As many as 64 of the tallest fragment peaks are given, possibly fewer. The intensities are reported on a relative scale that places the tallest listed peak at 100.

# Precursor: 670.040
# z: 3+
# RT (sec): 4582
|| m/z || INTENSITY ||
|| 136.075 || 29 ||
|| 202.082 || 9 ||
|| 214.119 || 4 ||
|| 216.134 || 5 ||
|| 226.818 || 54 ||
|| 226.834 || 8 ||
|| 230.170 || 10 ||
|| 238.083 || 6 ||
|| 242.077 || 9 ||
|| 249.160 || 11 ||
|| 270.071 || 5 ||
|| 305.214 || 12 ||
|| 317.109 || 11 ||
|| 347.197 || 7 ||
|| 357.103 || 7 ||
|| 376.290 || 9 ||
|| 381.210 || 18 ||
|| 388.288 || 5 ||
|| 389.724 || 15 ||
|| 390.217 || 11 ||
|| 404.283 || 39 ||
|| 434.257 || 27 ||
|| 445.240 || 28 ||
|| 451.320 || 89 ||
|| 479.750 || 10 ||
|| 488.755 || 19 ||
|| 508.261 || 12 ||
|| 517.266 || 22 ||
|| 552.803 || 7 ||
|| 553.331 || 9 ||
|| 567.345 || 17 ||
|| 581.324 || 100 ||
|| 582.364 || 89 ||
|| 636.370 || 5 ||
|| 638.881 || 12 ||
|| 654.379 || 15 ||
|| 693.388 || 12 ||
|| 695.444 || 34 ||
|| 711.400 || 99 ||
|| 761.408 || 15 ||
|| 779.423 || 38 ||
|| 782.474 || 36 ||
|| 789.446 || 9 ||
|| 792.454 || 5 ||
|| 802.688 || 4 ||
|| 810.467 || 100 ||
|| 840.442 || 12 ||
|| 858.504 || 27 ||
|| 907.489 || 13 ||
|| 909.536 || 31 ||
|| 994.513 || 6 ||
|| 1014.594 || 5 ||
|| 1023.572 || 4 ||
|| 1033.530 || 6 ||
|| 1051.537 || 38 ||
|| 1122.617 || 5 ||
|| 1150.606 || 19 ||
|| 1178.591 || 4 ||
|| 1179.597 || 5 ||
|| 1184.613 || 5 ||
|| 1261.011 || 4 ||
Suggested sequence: (tmtpro)-EFPTQSGVYLMK(tmtpro)
Probability: 65%
Next best: (tmtpro)-EFPTQSGVYIMK(tmtpro), 35%
Precursor neutral mass: 2007.098 Da
Identified fragments under the best match:
451.320: y1
582.364: y2
695.444: y3
858.504: y4
1014.594: y6
434.257: b1
581.324: b2
779.423: b4
907.489: b5
994.513: b6
1051.537: b7
1150.606: b8
761.408: b4-H2O
1033.530: b7-H2O
553.331: a2
1122.617: a8
136.075: imm. Y
305.214: cleaved tag

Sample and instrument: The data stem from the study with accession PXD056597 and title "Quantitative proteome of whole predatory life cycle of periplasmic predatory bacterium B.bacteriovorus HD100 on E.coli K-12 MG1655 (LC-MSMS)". Taxon: Bdellovibrio bacteriovorus HD100. Recorded for this sample: strain: HD100 and K-12 MG1655; material: cell pellet; genotype: wild type; medium: Ca/HEPES buffer. Cleaved with trypsin. Tandem mass spectra were obtained on Orbitrap Fusion Lumos.